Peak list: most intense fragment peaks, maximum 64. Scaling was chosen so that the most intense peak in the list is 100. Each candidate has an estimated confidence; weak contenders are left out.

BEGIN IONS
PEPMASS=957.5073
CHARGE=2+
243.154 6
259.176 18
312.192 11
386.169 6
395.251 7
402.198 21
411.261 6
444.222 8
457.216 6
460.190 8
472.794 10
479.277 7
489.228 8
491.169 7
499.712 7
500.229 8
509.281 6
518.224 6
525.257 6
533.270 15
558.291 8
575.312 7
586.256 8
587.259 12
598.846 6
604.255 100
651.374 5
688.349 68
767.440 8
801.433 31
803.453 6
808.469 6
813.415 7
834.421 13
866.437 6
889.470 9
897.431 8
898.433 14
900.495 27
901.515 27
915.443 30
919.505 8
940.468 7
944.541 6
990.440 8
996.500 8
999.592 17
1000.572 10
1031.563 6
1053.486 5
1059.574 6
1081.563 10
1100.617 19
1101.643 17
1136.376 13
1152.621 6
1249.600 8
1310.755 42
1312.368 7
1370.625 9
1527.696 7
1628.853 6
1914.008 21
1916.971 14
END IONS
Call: (+26)-LFDSDPITVVLPEEVSK, 90%
Modified residues: an acetaldehyde adduct on the N-terminus | Mass error: -1.7 ppm | From protein: Clusterin (Clu, Q06890) | Residues: 408-424
Peak annotations:
y6: 688.349
y7: 801.433
y8: 900.495
y9: 999.592
y10: 1100.617
y12: 1310.755
b3: 402.198
b4: 489.228
b5: 604.255
b8: 915.443
y11-NH3++: 598.846
b5-H2O: 586.256
b8-H2O: 897.431
b9-H2O: 996.500
a2: 259.176
p: 1914.008
internal PIT: 312.192
internal PITV: 411.261

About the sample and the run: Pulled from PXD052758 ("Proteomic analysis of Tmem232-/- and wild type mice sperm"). organism=Mus musculus. Sample details: material: sperm from caudal epididymis; time: 8 weeks old; multiplexed genotypes: Tmem232 knockout and wild type. Proteolysis: trypsin. The instrument in this experiment was timsTOF Pro. These are deconvoluted peaks, so an ion of higher charge, the precursor included, can appear at its 1+ m/z.